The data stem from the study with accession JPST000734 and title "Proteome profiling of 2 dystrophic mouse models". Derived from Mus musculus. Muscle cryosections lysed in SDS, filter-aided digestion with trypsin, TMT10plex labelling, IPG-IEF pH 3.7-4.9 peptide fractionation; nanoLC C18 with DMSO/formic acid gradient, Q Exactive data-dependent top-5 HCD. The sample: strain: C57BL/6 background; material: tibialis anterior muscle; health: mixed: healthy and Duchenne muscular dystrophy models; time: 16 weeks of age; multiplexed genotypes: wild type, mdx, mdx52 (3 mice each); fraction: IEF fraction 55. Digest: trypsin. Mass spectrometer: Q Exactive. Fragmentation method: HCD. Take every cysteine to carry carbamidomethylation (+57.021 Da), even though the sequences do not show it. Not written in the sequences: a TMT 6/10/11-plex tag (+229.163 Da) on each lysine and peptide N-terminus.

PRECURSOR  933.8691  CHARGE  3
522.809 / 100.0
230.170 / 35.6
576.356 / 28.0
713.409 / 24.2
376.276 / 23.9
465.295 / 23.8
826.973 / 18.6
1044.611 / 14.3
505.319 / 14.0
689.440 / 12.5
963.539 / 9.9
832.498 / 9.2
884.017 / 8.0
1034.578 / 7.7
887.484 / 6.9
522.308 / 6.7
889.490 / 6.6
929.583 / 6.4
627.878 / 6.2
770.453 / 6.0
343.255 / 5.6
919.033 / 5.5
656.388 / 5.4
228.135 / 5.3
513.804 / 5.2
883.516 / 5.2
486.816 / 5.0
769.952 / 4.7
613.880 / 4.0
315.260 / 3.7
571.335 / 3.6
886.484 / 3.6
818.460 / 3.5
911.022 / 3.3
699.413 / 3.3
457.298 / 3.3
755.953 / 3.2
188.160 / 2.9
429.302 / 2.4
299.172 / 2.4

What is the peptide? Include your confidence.
#1 LNKDDPIGNINLAME[Methyl]IAEK, probability 90%

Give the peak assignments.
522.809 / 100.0 [b5^2]
230.170 / 35.6 [tag ion]
576.356 / 28.0 [y3]
713.409 / 24.2 [b9^2]
376.276 / 23.9 [y1]
465.295 / 23.8 [b4^2]
826.973 / 18.6 [b11^2]
1044.611 / 14.3 [b5]
505.319 / 14.0 [y2]
689.440 / 12.5 [y4]
963.539 / 9.9 [y6]
832.498 / 9.2 [y5]
884.017 / 8.0 [b12^2 13C]
1034.578 / 7.7 [y7]
887.484 / 6.9 [?]
522.308 / 6.7 [?]
889.490 / 6.6 [?]
929.583 / 6.4 [b4]
627.878 / 6.2 [b7^2]
770.453 / 6.0 [b10^2 13C]
343.255 / 5.6 [b1]
919.033 / 5.5 [b13^2]
656.388 / 5.4 [b8^2]
228.135 / 5.3 [int. NI]
513.804 / 5.2 [b5-H2O^2]
883.516 / 5.2 [b12^2]
486.816 / 5.0 [?]
769.952 / 4.7 [b10^2]
613.880 / 4.0 [?]
315.260 / 3.7 [a1]
571.335 / 3.6 [b6^2]
886.484 / 3.6 [?]
818.460 / 3.5 [b11-NH3^2]
911.022 / 3.3 [?]
699.413 / 3.3 [?]
457.298 / 3.3 [b2]
755.953 / 3.2 [?]
188.160 / 2.9 [?]
429.302 / 2.4 [a2]
299.172 / 2.4 [int. NLA]

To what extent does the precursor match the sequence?
A theoretical m/z of 933.8680 puts the error at +1.2 ppm.

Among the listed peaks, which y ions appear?
y1, y2, y3, y4, y5, y6 and y7.

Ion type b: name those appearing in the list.
b1, b2, b4, b5, b6, b7, b8, b9, b10, b11, b12 and b13.